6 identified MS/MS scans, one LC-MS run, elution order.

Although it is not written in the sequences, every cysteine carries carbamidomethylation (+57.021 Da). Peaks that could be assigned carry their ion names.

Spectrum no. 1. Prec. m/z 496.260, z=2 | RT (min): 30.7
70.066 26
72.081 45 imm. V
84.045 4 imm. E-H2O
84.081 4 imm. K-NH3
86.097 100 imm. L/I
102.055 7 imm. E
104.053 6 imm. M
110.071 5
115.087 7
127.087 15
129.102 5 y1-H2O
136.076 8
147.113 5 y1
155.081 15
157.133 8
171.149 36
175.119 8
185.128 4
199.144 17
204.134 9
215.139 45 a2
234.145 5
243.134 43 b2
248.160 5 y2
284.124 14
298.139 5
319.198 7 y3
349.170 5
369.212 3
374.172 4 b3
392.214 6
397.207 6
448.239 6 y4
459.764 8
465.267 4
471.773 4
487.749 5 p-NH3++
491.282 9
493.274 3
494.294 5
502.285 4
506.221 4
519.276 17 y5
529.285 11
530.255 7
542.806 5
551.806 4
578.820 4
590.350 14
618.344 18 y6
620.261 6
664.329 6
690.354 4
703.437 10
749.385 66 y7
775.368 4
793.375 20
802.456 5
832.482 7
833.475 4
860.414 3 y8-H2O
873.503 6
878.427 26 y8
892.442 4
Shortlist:
1) IEMVAEATK [confident, 99%]
Theoretical neutral mass: 990.5056 Da
Intensity explained: 54%
Backbone bonds with an ion: 8 of 8

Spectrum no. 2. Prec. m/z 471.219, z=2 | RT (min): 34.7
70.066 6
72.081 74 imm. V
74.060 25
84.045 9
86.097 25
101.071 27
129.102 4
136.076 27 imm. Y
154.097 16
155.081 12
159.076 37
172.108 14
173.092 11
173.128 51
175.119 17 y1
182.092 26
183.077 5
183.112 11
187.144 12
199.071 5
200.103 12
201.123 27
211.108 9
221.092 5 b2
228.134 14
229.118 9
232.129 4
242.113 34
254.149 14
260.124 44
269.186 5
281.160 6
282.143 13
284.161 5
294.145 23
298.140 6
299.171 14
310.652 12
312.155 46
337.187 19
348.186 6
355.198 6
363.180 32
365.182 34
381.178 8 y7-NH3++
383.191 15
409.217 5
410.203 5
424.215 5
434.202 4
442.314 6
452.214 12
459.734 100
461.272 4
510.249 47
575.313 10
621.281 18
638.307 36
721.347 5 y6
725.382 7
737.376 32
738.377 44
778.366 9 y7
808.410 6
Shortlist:
1) YGVGCMVR [fairly confident, 90%]
Theoretical neutral mass: 940.4259 Da
Intensity explained: 12%
Backbone bonds with an ion: 3 of 7

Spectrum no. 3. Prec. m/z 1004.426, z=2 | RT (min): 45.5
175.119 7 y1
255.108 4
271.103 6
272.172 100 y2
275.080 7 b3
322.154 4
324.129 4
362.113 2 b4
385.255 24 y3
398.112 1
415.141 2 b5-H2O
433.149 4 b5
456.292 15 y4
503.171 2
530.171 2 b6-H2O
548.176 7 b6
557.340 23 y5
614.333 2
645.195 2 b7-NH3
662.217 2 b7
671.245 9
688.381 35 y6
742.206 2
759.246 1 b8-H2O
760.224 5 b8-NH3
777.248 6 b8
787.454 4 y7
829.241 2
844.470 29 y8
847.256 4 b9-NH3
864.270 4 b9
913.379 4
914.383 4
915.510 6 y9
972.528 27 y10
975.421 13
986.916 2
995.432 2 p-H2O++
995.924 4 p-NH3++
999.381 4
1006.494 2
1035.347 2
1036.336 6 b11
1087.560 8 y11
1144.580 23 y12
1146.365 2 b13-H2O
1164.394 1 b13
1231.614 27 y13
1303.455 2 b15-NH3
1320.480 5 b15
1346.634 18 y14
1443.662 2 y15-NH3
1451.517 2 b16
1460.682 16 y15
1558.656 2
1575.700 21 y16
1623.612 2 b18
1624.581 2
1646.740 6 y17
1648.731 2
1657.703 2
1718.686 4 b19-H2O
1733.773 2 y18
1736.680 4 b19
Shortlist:
1) GGCSADNDSGDGAGVMTAIPR [confident, 99%]
Theoretical neutral mass: 2006.8422 Da
Intensity explained: 86%
Backbone bonds with an ion: 18 of 20

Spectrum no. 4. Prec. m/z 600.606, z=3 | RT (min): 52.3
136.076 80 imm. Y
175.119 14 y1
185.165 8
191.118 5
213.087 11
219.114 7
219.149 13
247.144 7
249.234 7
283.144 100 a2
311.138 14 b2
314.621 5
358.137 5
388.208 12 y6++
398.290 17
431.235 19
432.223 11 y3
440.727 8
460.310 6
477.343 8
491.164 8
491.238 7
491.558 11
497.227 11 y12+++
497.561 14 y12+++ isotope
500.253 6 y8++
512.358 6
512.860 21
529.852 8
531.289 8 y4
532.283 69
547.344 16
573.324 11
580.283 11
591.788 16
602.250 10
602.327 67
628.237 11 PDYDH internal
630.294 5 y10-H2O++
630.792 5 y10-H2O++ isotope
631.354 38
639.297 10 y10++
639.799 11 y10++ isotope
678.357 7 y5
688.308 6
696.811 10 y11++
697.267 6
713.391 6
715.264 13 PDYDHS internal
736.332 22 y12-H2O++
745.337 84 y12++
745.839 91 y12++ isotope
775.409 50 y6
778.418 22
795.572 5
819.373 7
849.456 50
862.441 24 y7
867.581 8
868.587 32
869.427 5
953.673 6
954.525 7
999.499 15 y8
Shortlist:
1) YFPDYDHSPFVQER [confident, 99%]
Theoretical neutral mass: 1798.7951 Da
Intensity explained: 52%
Backbone bonds with an ion: 10 of 13

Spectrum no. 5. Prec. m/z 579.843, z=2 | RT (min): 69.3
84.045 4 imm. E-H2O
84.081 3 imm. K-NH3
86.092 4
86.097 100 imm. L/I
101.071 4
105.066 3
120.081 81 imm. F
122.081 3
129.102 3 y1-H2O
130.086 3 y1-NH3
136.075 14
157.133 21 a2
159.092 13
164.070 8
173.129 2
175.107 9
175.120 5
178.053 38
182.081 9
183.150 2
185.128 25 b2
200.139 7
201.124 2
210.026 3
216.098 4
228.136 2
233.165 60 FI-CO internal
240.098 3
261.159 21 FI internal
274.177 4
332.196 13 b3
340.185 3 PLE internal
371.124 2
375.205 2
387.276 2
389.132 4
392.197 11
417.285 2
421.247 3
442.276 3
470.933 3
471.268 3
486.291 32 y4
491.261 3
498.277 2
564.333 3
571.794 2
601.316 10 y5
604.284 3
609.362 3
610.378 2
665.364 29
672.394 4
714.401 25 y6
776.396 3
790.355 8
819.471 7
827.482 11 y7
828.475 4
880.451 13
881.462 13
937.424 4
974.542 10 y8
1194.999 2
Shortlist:
1) LAFIIDPLEK [confident, 99%]
Theoretical neutral mass: 1157.6696 Da
Intensity explained: 60%
Backbone bonds with an ion: 5 of 9

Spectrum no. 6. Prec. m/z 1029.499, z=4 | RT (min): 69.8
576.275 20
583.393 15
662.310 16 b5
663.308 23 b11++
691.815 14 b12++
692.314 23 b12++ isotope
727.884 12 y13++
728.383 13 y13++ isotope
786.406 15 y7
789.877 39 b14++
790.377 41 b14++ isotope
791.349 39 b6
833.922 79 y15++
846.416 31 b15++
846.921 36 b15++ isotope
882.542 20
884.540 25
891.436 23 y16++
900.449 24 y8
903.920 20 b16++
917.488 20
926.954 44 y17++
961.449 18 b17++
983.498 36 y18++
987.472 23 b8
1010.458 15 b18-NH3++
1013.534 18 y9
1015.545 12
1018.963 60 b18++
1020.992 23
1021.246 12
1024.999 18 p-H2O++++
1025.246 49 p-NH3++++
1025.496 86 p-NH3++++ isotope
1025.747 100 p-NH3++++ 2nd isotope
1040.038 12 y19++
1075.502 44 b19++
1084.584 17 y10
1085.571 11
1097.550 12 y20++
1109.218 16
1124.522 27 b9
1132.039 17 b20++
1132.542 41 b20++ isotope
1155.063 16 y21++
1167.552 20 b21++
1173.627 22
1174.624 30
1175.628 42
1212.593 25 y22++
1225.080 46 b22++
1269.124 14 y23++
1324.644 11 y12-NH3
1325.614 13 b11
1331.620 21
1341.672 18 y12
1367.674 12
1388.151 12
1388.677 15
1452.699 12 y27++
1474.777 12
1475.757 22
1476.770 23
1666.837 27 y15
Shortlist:
1) [-17.0265]-QWLNHEPVHSNGPVLDDDILADPDIQEAINHQTTATK [confident, 99%]
Theoretical neutral mass: 4113.9668 Da
Intensity explained: 77%
Backbone bonds with an ion: 22 of 36

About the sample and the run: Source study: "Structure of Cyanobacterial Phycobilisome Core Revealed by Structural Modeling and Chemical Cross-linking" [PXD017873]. Sample source (organism): Synechocystis sp. PCC 6803 substr. GT-S. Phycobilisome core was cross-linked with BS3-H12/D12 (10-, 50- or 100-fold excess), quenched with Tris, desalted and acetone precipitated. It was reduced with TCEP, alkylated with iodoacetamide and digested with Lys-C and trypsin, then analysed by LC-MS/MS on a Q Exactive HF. The sample: treatment: BS3 chemical cross-linking. The protease here was trypsin. What were the spectra measured on? Q Exactive HF.